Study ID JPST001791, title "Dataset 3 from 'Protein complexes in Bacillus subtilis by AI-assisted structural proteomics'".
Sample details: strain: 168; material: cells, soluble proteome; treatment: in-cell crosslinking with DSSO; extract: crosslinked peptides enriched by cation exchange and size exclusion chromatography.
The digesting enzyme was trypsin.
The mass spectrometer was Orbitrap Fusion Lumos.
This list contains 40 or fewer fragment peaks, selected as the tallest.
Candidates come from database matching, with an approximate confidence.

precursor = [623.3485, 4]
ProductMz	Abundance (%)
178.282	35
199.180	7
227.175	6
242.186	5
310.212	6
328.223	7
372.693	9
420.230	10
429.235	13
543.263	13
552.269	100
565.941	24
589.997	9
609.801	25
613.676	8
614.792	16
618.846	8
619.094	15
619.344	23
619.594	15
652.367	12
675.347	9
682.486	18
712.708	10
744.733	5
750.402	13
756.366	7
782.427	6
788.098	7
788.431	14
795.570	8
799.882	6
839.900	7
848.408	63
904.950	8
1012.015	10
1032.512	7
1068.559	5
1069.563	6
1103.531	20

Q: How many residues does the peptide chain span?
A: Length: 23 residues.

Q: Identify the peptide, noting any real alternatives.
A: KIILTLLPSHDNLGDHAIAYASK
ID confidence: 0.99

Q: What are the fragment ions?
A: internal II-CO = 199.180, internal II = 227.175, b2 = 242.186, internal ILT-H2O = 310.212, internal ILT = 328.223, y16 3+ = 565.941, b16 3+ = 589.997, b17 3+ = 613.676, precursor-H2O 4+ = 618.846, precursor-NH3 4+ = 619.094, precursor-NH3 4+ iso1 = 619.344, precursor-NH3 4+ iso2 = 619.594, y6 = 652.367, b6 = 682.486, y20 3+ = 712.708, y21 3+ = 750.402, y14 2+ = 756.366, y22 3+ = 788.098, y22 3+ iso1 = 788.431, b7 = 795.570, y15 2+ = 799.882, y16-NH3 2+ = 839.900, y16 2+ = 848.408, y17 2+ = 904.950, y19 2+ = 1012.015, y10 = 1032.512, y20 2+ = 1068.559

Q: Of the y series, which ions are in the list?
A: y6, y10, y14, y15, y16, y17, y19, y20, y21 and y22.